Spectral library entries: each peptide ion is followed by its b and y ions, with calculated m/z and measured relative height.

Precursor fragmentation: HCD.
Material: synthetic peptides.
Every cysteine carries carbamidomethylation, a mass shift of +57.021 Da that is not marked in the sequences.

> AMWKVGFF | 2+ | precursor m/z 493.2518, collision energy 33
[166.086,50] (y1+)
[203.085,18] (b2+)
[313.155,20] (y2+)
[389.164,4] (b3+)
[469.245,13] (y4+)
[597.340,60] (y5+)
[673.349,6] (b6+)
[783.419,100] (y6+)
[820.417,5] (b7+)
[914.459,5] (y7+)

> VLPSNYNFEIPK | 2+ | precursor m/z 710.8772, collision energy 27
[213.160,7] (b2+)
[244.166,18] (y2+)
[357.250,2] (y3+)
[604.801,100] (y10++)
[633.361,1] (y5+)
[661.343,4] (y11++)
[747.404,3] (y6+)
[910.467,3] (y7+)
[1024.510,5] (y8+)
[1111.542,6] (y9+)
[1208.595,17] (y10+)

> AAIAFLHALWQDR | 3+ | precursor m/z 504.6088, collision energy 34
[143.081,23] (b2+)
[175.119,24] (y1+)
[256.166,15] (b3+)
[327.203,2] (b4+)
[418.204,10] (y3+)
[463.236,80] (y7++)
[519.778,18] (y8++)
[593.312,19] (y9++)
[604.284,33] (y4+)
[628.830,48] (y10++)
[685.372,18] (y11++)
[717.368,47] (y5+)
[720.891,3] (y12++)
[788.405,100] (y6+)
[925.464,65] (y7+)
[1038.548,15] (y8+)
[1185.616,7] (y9+)